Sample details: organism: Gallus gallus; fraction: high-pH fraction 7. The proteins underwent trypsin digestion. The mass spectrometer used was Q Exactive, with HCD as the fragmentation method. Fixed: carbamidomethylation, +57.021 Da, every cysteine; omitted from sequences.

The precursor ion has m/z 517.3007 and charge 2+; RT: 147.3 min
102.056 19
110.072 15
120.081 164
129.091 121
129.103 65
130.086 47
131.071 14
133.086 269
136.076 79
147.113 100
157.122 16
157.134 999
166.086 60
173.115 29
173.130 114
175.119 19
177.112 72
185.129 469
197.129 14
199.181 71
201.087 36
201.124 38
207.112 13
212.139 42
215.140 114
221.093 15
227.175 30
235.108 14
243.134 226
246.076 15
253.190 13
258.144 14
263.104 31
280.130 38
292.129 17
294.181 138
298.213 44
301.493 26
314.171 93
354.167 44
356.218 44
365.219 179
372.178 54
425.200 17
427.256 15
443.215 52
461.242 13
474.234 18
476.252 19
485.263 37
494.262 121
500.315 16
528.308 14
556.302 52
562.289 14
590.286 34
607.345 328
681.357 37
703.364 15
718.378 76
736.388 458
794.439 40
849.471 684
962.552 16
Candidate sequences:
* ALLELEAFK [confident, 99%]
Modified residues: none; Calculated mass: 1032.5855 Da; Precursor mass error: +1.3 ppm; Organism: Gallus gallus
Marked peaks:
| m/z | ion |
|---|---|
| 157.13 | a2 |
| 849.47 | y7 |
| 185.13 | b2 |
| 736.39 | y6 |
| 607.35 | y5 |
| 243.13 | internal LE |
| 365.22 | y3 |
| 120.08 | imm F |
| 294.18 | y2 |
| 494.26 | y4 |
| 215.14 | internal LE-CO |
| 147.11 | y1 |
| 314.17 | internal LEA |
| 718.38 | y6-H2O |
| 199.18 | internal LL-CO |
| 129.10 | y1-H2O |
| 372.18 | internal ELE |
| 443.22 | internal ELEA |
| 130.09 | y1-NH3 |
| 356.22 | internal LLE |
| 354.17 | internal ELE-H2O |
| 298.21 | b3 |
| 485.26 | internal LELE |
| 201.09 | internal EA |
| 227.18 | internal LL |
| 476.25 | y4-H2O |
| 102.06 | imm E |
| 962.55 | y8 |
| 427.26 | b4 |
| 461.24 | internal LEAF |